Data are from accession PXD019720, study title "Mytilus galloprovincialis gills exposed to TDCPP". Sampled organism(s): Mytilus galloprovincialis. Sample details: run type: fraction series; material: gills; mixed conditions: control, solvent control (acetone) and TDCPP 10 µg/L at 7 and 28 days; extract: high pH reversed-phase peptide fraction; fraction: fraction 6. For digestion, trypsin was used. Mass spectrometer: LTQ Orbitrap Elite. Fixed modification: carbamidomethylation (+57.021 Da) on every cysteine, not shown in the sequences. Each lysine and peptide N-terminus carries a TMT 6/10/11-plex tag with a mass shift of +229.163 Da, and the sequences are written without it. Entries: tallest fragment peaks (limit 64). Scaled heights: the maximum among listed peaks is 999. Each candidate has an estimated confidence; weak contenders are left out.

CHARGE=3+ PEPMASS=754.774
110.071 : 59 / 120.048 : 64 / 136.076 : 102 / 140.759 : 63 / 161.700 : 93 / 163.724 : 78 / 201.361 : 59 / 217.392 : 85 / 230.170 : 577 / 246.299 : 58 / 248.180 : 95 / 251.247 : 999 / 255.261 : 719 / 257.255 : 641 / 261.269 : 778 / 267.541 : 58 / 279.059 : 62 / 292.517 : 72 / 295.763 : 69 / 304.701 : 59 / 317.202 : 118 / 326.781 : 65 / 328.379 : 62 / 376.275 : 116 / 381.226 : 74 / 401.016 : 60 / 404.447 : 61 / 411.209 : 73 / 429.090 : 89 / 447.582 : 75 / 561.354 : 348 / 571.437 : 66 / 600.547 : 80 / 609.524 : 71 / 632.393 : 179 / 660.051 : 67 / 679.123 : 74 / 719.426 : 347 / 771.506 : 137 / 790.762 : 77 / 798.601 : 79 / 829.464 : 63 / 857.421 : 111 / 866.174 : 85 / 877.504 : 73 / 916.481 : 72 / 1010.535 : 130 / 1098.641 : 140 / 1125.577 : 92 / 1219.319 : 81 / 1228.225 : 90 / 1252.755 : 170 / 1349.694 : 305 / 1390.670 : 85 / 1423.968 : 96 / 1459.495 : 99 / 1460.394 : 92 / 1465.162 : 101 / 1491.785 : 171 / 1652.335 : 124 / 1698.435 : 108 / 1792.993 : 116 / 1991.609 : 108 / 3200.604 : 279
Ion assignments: 376.275 (y1); 561.354 (y3); 632.393 (y4); 719.426 (y5); 1010.535 (y7); 1125.577 (y8); 1491.785 (y12); 317.202 (b1); 771.506 (b3); 1252.755 (b8); 829.464 (y6-H2O); 136.076 (imm. Y); 230.170 (intact tag)
Possible peptides:
- SPKPVAVDYQSAGQK, secure
PTMs: only the fixed ones | Matched intensity: 26% | Backbone bonds with an ion: 8 of 14 | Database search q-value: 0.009 | From protein: LIM domain-binding protein 3 (MGAL_10B062920, A0A8B6DNG4) | Residues: 44-58 | Species: Mytilus galloprovincialis | Precursor neutral mass: 2261.300 Da | Specificity: one end was not made by the enzyme